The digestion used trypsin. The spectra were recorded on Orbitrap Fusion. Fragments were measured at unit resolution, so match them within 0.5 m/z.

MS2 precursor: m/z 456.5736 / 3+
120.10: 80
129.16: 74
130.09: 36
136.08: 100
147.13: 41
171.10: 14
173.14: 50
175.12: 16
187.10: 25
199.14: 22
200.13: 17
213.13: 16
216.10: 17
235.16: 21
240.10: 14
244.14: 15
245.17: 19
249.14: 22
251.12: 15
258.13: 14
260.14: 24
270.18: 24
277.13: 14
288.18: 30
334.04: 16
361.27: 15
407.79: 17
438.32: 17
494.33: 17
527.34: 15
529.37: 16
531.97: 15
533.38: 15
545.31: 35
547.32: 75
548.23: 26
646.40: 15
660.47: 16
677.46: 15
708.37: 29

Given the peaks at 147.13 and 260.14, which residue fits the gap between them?
The match is leucine or isoleucine (L/I): gap 113.01, residue mass 113.08.

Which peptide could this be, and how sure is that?
KTAEDYLGETIK (0.99)

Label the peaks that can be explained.
ion	m/z
y1-H2O	129.16
imm. Y	136.08
y1	147.13
b2-NH3	213.13
y2	260.14
y3	361.27
b5	545.31
y5	547.32
y5 isotope	548.23
y6	660.47
b6	708.37

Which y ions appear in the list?
y1, y2, y3, y5 and y6.

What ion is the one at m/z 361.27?
Assignment for m/z 361.27: y3, i.e. the last 3 residues (TIK), charge 1+.